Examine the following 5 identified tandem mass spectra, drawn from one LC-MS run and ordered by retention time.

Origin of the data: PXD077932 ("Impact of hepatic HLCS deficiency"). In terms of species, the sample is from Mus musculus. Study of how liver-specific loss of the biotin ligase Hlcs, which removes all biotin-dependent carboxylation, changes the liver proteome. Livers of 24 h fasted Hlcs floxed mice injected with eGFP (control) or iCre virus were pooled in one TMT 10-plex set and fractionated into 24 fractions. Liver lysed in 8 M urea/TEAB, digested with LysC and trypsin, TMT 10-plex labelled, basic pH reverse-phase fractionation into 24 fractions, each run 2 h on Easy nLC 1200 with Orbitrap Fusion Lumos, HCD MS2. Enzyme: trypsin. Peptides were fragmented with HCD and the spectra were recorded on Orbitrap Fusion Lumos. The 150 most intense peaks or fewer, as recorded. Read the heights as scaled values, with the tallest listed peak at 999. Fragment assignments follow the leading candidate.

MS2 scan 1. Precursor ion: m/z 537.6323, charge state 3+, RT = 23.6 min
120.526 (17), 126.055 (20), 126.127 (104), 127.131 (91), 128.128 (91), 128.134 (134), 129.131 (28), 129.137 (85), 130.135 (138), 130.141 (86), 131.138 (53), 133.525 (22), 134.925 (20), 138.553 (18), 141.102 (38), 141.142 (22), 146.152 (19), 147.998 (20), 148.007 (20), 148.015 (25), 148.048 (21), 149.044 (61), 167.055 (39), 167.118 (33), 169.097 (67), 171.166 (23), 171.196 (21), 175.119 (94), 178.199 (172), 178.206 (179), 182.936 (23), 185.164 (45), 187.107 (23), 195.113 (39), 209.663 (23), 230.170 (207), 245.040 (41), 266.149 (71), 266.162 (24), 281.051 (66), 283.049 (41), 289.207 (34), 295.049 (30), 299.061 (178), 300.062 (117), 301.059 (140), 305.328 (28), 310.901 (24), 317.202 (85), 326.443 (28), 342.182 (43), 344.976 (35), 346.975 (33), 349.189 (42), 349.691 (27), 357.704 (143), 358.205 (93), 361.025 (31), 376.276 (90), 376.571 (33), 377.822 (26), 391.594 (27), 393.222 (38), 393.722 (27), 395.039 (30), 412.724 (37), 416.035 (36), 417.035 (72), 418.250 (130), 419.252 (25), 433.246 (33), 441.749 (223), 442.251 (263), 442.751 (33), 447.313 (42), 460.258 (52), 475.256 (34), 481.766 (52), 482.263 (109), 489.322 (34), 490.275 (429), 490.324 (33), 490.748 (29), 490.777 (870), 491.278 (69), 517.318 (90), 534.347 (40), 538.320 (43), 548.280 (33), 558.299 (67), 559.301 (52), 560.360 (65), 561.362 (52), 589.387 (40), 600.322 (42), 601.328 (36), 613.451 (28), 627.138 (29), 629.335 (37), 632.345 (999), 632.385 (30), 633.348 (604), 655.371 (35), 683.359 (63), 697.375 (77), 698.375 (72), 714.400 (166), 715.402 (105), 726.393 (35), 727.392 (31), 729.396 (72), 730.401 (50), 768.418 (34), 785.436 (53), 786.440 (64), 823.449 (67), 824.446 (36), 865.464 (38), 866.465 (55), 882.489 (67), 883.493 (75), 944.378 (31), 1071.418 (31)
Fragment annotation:
  632.345 b(4)
  633.348 b(4) iso1
  490.275 y(10)++
  442.251 y(4)-NH3
  441.749 y(9)++
  230.170 tag ion
  714.400 y(7)
  357.704 y(7)++
  130.135 reporter
  128.134 reporter
  418.250 b(2)
  715.402 y(7) iso1
  126.127 reporter
  175.119 y(1)
  358.205 y(7)++ iso1
  127.131 reporter
  128.128 reporter
  517.318 b(3)
  130.141 reporter
  129.137 reporter
  317.202 b(1)
  697.375 y(7)-NH3
  883.493 y(9) iso1
  729.396 b(5)
  266.149 internal-PPA
  169.097 internal-PA
  882.489 y(9)
  131.138 reporter
  785.436 y(8)
  481.766 y(10)-NH3++
  730.401 b(5) iso1
  349.189 y(7)-NH3++
  600.322 y(6)-NH3
  195.113 internal-PP
  141.102 internal-PA-CO
  865.464 y(9)-NH3
  393.222 y(8)++
  768.418 y(8)-NH3
  289.207 a(1)
  489.322 a(3)
  167.118 internal-PP-CO
  129.131 reporter
  349.691 y(7)-NH3++ iso1
  393.722 y(8)++ iso1
  419.252 b(2) iso1
Top candidate: (tmt)-STVDPPAPSAGR(me)GR - 85%; alternatively something else - 15%
Chemical formula: C65[13C]4H116N21[15N]O22
Theoretical neutral mass: 1609.8739 Da
Share of listed intensity explained: 55%
Bonds covered: 8 of 13
Protein: T-complex protein 1 subunit eta (Cct7, P80313)
Species: Mus musculus

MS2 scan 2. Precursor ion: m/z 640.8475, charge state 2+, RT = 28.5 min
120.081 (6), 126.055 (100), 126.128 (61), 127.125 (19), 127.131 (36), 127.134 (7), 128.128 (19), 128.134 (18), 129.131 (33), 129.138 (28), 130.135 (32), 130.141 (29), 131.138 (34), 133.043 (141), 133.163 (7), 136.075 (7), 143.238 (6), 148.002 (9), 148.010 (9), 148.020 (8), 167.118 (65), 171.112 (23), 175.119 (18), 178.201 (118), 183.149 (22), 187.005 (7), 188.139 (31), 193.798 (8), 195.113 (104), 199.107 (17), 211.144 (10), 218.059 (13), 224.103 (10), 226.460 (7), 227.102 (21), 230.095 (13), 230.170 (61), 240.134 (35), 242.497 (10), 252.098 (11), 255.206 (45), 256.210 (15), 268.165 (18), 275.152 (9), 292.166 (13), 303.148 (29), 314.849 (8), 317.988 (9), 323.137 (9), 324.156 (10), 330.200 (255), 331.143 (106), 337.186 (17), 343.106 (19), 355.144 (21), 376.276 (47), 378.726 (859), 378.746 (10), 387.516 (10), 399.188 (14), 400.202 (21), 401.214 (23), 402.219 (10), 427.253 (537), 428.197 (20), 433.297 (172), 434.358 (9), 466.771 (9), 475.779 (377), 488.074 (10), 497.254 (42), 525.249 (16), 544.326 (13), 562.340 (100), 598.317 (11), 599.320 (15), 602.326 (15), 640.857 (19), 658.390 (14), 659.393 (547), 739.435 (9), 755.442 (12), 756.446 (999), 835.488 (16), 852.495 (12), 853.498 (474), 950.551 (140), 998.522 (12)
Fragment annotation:
  756.446 y(5)
  378.726 y(5)++
  659.393 y(4)
  427.253 y(6)++
  853.498 y(6)
  475.779 y(7)++
  433.297 y(2)
  133.043 Imm-C(cam)
  950.551 y(7)
  331.143 b(3)
  195.113 internal-PP
  562.340 y(3)
  167.118 internal-PP-CO
  126.128 reporter
  230.170 tag ion
  376.276 y(1)
  497.254 a(5)
  127.131 reporter
  131.138 reporter
  129.131 reporter
  130.135 reporter
  303.148 a(3)
  130.141 reporter
  129.138 reporter
  171.112 b(2)
  400.202 a(4)
  355.144 internal-C(cam)PP
  227.102 internal-PE
  428.197 b(4)
  127.125 reporter
  128.128 reporter
  128.134 reporter
  199.107 internal-PE-CO
  525.249 b(5)
  835.488 y(6)-H2O
  218.059 internal-GC(cam)
  544.326 y(3)-H2O
  292.166 internal-PPP
  324.156 internal-PPE
  466.771 y(7)-H2O++
  127.134 reporter
Top candidate: LGC(cam)PPPPEGK(tmt) - 99%
Chemical formula: C54[13C]4H94N13[15N]O16S
Theoretical neutral mass: 1279.6797 Da
Share of listed intensity explained: 83%
Bonds covered: 8 of 9
Protein: Histidine-rich glycoprotein (Hrg, Q9ESB3)
Species: Mus musculus

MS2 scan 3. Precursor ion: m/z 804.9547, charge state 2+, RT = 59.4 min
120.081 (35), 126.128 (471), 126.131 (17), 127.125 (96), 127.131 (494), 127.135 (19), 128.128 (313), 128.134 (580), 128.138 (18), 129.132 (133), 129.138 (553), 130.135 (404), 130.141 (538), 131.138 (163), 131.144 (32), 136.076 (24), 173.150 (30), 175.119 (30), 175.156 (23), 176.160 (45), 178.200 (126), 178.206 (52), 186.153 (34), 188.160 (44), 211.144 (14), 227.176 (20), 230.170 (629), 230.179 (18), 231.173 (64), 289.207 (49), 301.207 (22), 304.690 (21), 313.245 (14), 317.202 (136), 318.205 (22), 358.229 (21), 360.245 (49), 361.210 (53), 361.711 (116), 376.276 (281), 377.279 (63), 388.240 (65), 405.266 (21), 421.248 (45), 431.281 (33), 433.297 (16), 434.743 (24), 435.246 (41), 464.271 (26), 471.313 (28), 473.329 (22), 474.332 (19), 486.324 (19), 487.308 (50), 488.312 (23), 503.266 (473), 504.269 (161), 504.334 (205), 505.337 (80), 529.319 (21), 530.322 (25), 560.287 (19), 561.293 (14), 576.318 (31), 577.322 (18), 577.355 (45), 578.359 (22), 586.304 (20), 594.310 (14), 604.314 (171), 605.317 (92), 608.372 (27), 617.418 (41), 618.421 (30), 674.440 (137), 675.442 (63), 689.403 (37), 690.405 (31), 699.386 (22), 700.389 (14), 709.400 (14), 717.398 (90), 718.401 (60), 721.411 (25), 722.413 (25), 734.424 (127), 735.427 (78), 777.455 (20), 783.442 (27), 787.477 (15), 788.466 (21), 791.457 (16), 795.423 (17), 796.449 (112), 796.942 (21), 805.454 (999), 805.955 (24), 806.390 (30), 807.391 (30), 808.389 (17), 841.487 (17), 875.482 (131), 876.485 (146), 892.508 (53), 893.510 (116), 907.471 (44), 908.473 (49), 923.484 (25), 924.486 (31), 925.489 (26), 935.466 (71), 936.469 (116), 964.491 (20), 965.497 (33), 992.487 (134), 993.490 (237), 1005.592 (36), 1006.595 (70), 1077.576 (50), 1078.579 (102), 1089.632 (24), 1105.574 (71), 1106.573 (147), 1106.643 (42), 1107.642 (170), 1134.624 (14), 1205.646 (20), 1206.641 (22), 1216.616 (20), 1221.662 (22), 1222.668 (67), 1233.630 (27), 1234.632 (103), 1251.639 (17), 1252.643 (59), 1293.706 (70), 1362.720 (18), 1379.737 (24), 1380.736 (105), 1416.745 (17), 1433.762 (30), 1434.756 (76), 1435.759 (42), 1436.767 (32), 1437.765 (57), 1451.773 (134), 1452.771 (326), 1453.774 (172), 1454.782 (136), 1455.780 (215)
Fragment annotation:
  230.170 tag ion
  128.134 reporter
  129.138 reporter
  130.141 reporter
  127.131 reporter
  503.266 b(3)
  126.128 reporter
  130.135 reporter
  128.128 reporter
  376.276 y(1)
  504.334 y(2)
  604.314 b(4)
  131.138 reporter
  504.269 b(3) iso1
  876.485 y(5)-NH3 iso1
  674.440 y(4)
  317.202 b(1)
  992.487 b(7)
  129.132 reporter
  875.482 y(5)-NH3
  127.125 reporter
  605.317 b(4) iso1
  717.398 b(5)
  505.337 y(2) iso1
  1105.574 b(8)
  935.466 b(6)
  388.240 b(2)
  231.173 tag ion iso1
  675.442 y(4) iso1
  377.279 y(1) iso1
  718.401 b(5) iso1
  892.508 y(5)
  487.308 y(2)-NH3
  1077.576 a(8)
  908.473 a(6) iso1
  289.207 a(1)
  360.245 a(2)
  907.471 a(6)
  1106.643 y(7)
  617.418 y(3)
  689.403 a(5)
  1005.592 y(6)
  131.144 reporter
  576.318 a(4)
  690.405 a(5) iso1
  618.421 y(3) iso1
  1233.630 b(9)
  488.312 y(2)-NH3 iso1
  318.205 b(1) iso1
  1221.662 y(8)
  699.386 b(5)-H2O
  964.491 a(7)
  586.304 b(4)-H2O
  486.324 y(2)-H2O
  127.135 reporter
  577.322 a(4) iso1
  128.138 reporter
  126.131 reporter
  700.389 b(5)-H2O iso1
Top candidate: (tmt)-SADTLW(diox)GIQK(tmt) - 90%
Chemical formula: C66[13C]8H119N15[15N]2O22
Theoretical neutral mass: 1607.8925 Da
Share of listed intensity explained: 58%
Bonds covered: 9 of 9
Protein: L-lactate dehydrogenase A chain (Ldha, P06151)
Species: Mus musculus

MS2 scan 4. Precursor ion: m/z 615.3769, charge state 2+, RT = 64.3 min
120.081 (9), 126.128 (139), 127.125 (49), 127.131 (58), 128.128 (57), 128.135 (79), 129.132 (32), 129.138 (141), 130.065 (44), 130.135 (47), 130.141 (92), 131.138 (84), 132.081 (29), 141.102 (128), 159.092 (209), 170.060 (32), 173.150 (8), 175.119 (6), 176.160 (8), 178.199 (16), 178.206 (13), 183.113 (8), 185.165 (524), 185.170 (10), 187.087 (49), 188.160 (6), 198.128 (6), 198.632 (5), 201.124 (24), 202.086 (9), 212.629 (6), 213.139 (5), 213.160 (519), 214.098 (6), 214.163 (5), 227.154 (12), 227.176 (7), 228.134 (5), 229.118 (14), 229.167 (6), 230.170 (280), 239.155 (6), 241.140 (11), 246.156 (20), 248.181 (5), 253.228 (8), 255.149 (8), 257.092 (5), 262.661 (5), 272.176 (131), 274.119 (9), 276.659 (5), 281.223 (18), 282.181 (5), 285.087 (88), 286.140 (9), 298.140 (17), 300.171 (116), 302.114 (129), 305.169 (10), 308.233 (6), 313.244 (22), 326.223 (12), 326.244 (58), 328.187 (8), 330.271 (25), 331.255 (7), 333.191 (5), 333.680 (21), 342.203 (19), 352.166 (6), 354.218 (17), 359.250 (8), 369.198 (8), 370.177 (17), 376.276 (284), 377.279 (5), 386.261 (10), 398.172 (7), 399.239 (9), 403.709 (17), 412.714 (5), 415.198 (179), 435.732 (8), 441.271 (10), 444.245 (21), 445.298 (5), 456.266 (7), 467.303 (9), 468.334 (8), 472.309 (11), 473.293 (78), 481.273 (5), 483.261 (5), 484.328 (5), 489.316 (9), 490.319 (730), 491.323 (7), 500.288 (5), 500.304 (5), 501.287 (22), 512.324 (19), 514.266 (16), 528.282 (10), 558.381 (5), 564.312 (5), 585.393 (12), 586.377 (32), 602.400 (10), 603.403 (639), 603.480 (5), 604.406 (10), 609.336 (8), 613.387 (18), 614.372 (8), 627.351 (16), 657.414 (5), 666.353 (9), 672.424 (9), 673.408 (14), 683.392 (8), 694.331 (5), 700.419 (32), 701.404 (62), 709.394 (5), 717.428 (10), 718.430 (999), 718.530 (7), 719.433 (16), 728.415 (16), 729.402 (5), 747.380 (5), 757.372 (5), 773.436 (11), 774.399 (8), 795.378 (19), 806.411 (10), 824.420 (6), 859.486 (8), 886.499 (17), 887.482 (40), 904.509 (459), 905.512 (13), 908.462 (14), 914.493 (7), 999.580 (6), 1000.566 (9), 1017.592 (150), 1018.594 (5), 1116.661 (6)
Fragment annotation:
  718.430 y(4)
  490.319 y(2)
  603.403 y(3)
  185.165 a(2)
  213.160 b(2)
  904.509 y(5)
  376.276 y(1)
  230.170 tag ion
  159.092 Imm-W
  415.198 internal-LWD
  1017.592 y(6)
  129.138 reporter
  126.128 reporter
  272.176 internal-LW-CO
  302.114 internal-WD
  300.171 internal-LW
  130.141 reporter
  131.138 reporter
  128.135 reporter
  473.293 y(2)-NH3
  701.404 y(4)-NH3
  127.131 reporter
  326.244 b(3)
  128.128 reporter
  127.125 reporter
  130.135 reporter
  887.482 y(5)-NH3
  586.377 y(3)-NH3
  129.132 reporter
  700.419 y(4)-H2O
  201.124 internal-DI-CO
  444.245 y(5)-NH3++
  512.324 b(4)
  886.499 y(5)-H2O
  627.351 b(5)
  514.266 internal-VLWD
  719.433 y(4) iso1
  229.118 internal-DI
  905.512 y(5) iso1
  585.393 y(3)-H2O
  472.309 y(2)-H2O
  528.282 internal-LWDI
  604.406 y(3) iso1
  274.119 internal-WD-CO
  1000.566 y(6)-NH3
  399.239 internal-VLW
  359.250 y(1)-NH3
  609.336 b(5)-H2O
  491.323 y(2) iso1
  999.580 y(6)-H2O
  308.233 b(3)-H2O
  1116.661 y(7)
  484.328 a(4)
  377.279 y(1) iso1
  228.134 internal-IN
  214.163 b(2) iso1
  1018.594 y(6) iso1
Top candidate: LVLWDINK(tmt) - 99%
Chemical formula: C56[13C]4H97N12[15N]O14
Theoretical neutral mass: 1228.7382 Da
Share of listed intensity explained: 85%
Bonds covered: 7 of 7

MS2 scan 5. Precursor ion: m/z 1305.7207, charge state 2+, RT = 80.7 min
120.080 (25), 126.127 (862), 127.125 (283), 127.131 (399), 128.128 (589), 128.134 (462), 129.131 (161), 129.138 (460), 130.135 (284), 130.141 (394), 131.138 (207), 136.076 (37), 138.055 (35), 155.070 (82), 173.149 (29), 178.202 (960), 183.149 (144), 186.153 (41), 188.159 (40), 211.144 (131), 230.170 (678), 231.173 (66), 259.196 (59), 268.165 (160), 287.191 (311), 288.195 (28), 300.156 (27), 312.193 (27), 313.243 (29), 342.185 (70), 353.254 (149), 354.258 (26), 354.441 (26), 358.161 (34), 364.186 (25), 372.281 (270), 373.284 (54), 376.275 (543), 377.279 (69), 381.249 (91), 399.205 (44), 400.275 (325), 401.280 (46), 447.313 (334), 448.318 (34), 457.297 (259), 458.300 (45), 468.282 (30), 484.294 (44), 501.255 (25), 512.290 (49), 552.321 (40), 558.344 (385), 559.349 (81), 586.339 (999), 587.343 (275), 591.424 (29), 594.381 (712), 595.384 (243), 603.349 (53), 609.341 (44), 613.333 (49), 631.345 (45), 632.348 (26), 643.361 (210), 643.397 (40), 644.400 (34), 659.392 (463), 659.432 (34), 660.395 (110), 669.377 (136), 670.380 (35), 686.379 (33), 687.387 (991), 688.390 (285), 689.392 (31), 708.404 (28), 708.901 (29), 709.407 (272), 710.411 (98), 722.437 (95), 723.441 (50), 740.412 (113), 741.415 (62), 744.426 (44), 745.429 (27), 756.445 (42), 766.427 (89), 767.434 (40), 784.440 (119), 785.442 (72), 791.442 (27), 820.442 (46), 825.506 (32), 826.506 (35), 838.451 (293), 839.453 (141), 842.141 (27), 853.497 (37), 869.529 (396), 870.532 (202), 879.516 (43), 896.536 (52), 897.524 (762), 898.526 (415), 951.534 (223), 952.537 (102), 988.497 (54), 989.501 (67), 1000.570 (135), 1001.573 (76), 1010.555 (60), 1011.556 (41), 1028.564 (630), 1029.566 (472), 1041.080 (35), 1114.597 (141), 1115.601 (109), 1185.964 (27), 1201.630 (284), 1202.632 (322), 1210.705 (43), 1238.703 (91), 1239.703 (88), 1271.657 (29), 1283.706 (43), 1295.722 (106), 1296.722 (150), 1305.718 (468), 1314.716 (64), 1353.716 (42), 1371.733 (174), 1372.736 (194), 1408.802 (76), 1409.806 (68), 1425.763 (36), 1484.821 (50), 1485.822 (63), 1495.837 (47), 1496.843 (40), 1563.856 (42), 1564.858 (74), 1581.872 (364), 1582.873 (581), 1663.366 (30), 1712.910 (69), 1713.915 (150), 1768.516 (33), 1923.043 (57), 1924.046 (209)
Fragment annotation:
  586.339 b(4)
  687.387 b(5)
  126.127 reporter
  897.524 b(7)
  594.381 y(3)
  230.170 tag ion
  1028.564 b(8)
  128.128 reporter
  1582.873 y(12) iso1
  376.275 y(1)
  1029.566 b(8) iso1
  659.392 a(5)
  128.134 reporter
  129.138 reporter
  898.526 b(7) iso1
  127.131 reporter
  869.529 a(7)
  130.141 reporter
  558.344 a(4)
  1581.872 y(12)
  447.313 y(2)
  400.275 b(2)
  1202.632 y(8) iso1
  287.191 b(1)
  838.451 y(5)
  688.390 b(5) iso1
  130.135 reporter
  1201.630 y(8)
  127.125 reporter
  587.343 b(4) iso1
  709.407 y(4)
  372.281 a(2)
  457.297 b(3)
  595.384 y(3) iso1
  951.534 y(6)
  1924.046 y(15) iso1
  131.138 reporter
  870.532 a(7) iso1
  1372.736 y(10) iso1
  1371.733 y(10)
  129.131 reporter
  268.165 internal-PLG
  1713.915 y(13) iso1
  1296.722 b(11) iso1
  183.149 internal-PI-CO
  839.453 y(5) iso1
  1114.597 y(7)
  669.377 b(5)-H2O
  1000.570 a(8)
  211.144 internal-PI
  784.440 b(6)
  660.395 a(5) iso1
  1115.601 y(7) iso1
  1295.722 b(11)
  952.537 y(6) iso1
  710.411 y(4) iso1
  381.249 internal-PLGI
  1238.703 b(10)
  766.427 b(6)-H2O
  1239.703 b(10) iso1
  559.349 a(4) iso1
  1408.802 b(12)
  1001.573 a(8) iso1
  1564.858 y(12)-NH3
  785.442 b(6) iso1
  342.185 internal-PIM
  377.279 y(1) iso1
  1712.910 y(13)
  1409.806 b(12) iso1
  231.173 tag ion iso1
  1314.716 y(9)
  1485.822 y(11) iso1
  1010.555 b(8)-H2O
  259.196 a(1)
  1923.043 y(15)
  373.284 a(2) iso1
  1484.821 y(11)
  1495.837 b(13)
  401.280 b(2) iso1
  820.442 y(5)-H2O
  631.345 internal-PLGISY
  458.300 b(3) iso1
  399.205 internal-MPLG
  609.341 internal-PIMPLG
  1210.705 a(10)
  879.516 b(7)-H2O
  756.445 a(6)
  1353.716 y(10)-H2O
  1563.856 y(12)-H2O
  1011.556 b(8)-H2O iso1
  1496.843 b(13) iso1
  767.434 b(6)-H2O iso1
  552.321 internal-PIMPL
  136.076 Imm-Y
  670.380 b(5)-H2O iso1
  358.161 internal-IED
  448.318 y(2) iso1
  689.392 b(5) iso2
  468.282 internal-PLGIS
  288.195 b(1) iso1
  791.442 y(12)++
  300.156 internal-IGE
  312.193 internal-TPI
  632.348 internal-PLGISY iso1
  364.186 internal-ISY
  120.080 Imm-F
Top candidate: (tmt)-GIGETPIMPLGISYIEDFAK(tmt) isolated at M+1 - 99%
Chemical formula: C115[13C]8H195N23[15N]2O34S
Theoretical neutral mass: 2608.4228 Da
Share of listed intensity explained: 86%
Bonds covered: 19 of 19